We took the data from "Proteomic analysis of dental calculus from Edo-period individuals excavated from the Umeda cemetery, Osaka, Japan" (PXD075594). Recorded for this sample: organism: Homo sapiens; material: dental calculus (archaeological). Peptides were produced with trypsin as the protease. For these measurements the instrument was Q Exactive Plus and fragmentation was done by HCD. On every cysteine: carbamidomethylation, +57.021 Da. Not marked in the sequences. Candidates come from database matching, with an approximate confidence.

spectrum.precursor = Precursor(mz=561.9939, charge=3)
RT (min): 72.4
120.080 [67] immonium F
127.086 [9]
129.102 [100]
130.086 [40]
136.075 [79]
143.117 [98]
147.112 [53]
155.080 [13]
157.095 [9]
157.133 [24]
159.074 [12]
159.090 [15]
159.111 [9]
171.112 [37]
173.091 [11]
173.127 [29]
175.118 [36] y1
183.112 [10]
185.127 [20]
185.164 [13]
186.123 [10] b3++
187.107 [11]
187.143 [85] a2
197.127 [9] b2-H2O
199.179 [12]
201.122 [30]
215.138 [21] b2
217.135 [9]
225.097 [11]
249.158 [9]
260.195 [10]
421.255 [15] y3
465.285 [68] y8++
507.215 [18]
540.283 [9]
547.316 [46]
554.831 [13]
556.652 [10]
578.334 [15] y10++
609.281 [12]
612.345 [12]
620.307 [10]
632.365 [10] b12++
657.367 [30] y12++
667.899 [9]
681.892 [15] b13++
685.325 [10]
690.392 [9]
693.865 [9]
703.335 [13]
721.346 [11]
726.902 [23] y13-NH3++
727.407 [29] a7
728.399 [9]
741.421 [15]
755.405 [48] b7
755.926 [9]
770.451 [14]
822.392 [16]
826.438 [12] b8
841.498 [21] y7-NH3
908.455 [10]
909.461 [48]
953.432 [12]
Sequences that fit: {"TLRGTPEAPRLAVFR": "99%"}
Modified residues: none
Monoisotopic mass: 1682.9580 Da
Precursor mass error: +1.1 ppm
Explained intensity: 34%
Order taken from the database: T1-L2, G4-T5, P6-E7, P9-A12